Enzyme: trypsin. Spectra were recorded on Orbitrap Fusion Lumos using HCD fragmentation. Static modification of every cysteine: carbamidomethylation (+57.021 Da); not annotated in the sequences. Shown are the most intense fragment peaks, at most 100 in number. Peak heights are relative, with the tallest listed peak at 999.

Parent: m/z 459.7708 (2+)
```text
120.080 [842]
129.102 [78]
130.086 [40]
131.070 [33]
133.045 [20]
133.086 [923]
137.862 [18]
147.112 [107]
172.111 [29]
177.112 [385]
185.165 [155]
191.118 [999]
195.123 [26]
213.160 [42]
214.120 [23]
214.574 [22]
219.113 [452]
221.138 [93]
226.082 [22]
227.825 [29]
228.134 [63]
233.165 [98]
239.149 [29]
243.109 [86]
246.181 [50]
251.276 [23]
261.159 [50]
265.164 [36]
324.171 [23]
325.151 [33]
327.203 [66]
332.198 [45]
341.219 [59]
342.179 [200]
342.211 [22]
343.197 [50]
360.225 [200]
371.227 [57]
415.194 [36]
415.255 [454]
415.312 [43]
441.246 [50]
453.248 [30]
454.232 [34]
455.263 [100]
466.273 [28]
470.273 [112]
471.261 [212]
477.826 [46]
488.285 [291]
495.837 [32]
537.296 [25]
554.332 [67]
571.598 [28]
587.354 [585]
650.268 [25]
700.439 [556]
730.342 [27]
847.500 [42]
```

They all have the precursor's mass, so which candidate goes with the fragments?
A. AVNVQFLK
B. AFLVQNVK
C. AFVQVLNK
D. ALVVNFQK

Candidate B: AFLVQNVK. The b and y ions that match come to 2 for A, 9 for B, 5 for C and 2 for D.

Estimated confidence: 0.90
Annotation: 120.080 is immonium F, 129.102 is y1-H2O, 130.086 is y1-NH3, 147.112 is y1, 185.165 is internal LV-CO, 191.118 is a2, 213.160 is internal LV, 214.120 is internal NV, 219.113 is b2, 228.134 is internal VQ, 233.165 is internal FL-CO, 243.109 is internal QN, 246.181 is y2, 261.159 is internal FL, 332.198 is b3, 341.219 is internal LVQ, 342.179 is internal VQN, 342.211 is y6-NH3²⁺, 343.197 is y3-NH3, 360.225 is y3, 441.246 is internal VQNV, 455.263 is internal LVQN, 470.273 is y4-H2O, 471.261 is y4-NH3, 488.285 is y4, 587.354 is y5, 700.439 is y6, 847.500 is y7